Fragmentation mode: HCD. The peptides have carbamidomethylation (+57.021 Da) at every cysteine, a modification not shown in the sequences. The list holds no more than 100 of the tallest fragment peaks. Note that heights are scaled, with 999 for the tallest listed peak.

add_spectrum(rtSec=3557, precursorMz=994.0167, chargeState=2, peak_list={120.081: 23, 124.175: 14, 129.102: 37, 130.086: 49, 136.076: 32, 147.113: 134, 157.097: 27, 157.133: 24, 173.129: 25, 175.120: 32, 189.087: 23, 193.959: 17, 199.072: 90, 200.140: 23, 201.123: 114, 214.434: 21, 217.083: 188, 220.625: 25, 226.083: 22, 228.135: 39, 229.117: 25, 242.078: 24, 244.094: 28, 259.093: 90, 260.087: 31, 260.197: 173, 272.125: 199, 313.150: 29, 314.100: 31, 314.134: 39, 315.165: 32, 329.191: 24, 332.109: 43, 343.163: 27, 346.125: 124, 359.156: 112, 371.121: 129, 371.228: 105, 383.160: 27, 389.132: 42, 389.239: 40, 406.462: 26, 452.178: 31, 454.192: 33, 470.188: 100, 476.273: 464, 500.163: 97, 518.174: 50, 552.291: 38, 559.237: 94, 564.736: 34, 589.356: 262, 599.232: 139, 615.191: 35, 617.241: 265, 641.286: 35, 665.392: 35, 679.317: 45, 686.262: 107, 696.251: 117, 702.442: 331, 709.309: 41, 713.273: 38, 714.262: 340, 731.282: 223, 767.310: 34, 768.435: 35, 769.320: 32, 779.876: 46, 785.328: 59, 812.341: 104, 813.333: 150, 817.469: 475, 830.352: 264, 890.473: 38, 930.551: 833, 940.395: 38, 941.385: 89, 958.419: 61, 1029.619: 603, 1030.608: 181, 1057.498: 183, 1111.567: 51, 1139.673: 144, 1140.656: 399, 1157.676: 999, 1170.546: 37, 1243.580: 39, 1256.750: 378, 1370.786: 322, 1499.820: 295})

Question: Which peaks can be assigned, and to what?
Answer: y1 (147.113); y2 (260.197); y3 (389.239); y4 (476.273); y5 (589.356); y6 (702.442); y7 (817.469); y8 (930.551); y9 (1029.619); y10 (1157.676); y11 (1256.750); y12 (1370.786); y13 (1499.820); b2 (157.097); b3 (272.125); b4 (359.156); b6 (617.241); b7 (731.282); b8 (830.352); b9 (958.419); y1-17 (130.086); y3-18 (371.228); y10-18 (1139.673); y10-17 (1140.656); b5-18 (470.188); b6-18 (599.232); b7-18 (713.273); b7-17 (714.262); b8-18 (812.341); b8-17 (813.333); b9-18 (940.395); b9-17 (941.385); a2 (129.102); LS-28 internal (173.129); SE-28 internal (189.087); SE-18 internal (199.072); VQ-28 internal (200.140); LS internal (201.123); SE internal (217.083); EN-18 internal (226.083); VQ internal (228.135); LD internal (229.117); GDS-18 internal (242.078); EN internal (244.094); EE internal (259.093); GDS internal (260.087); DSE-18 internal (314.100); DSE internal (332.109); ENV internal (343.163); SEE internal (346.125); GDSE internal (389.132)

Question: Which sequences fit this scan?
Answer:
1. VGDSEENVQVLDLLSELK [almost certain]

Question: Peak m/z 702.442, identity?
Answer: m/z 702.442 is y6: the last 6 residues (LLSELK), charge 1+.